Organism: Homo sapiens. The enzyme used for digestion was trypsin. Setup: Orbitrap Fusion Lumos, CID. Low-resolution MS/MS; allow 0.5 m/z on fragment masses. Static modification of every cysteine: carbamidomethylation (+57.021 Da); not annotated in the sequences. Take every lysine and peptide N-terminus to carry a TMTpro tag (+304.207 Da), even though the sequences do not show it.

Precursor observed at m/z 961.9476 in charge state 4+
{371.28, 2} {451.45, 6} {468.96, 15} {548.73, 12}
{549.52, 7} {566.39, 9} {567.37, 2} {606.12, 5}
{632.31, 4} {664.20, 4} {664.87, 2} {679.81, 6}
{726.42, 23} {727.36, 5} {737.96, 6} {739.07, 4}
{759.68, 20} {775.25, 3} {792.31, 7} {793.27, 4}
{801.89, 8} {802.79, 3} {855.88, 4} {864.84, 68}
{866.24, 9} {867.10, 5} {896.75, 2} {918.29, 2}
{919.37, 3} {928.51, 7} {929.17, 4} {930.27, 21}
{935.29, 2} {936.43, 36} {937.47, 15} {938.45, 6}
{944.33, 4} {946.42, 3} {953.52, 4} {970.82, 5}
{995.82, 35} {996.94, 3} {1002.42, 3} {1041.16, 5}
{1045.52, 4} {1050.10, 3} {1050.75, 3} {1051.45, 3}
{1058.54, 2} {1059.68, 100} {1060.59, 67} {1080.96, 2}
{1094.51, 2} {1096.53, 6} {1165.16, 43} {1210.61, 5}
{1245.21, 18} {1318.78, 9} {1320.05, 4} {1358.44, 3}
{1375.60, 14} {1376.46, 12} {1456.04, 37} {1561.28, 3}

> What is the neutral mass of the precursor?
3843.761 Da, obtained as 4 × (m/z − 1.00728).

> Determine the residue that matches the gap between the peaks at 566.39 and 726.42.
Subtraction gives 160.03, which matches the residue mass of cysteine (C) with carbamidomethylation (160.03).

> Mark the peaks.
451.45: y1
468.96: y5++
548.73: y6++
566.39: y2
567.37: y2 13C
726.42: y3
727.36: y3 13C
737.96: b10++
759.68: y9++
801.89: b11++
864.84: y11++
866.24: b12++
928.51: y12++
930.27: b13++
936.43: y5
937.47: y5 13C
995.82: b14++
1059.68: b15++
1096.53: y6
1210.61: y7
1375.60: b20++

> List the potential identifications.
{"ADDICDHTLEQQQMQPLCFNCPICDK": "confident, 99%"}

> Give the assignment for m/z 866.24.
It is b12++ at m/z 866.24: the first 12 residues (ADDICDHTLEQQ), charge 2+.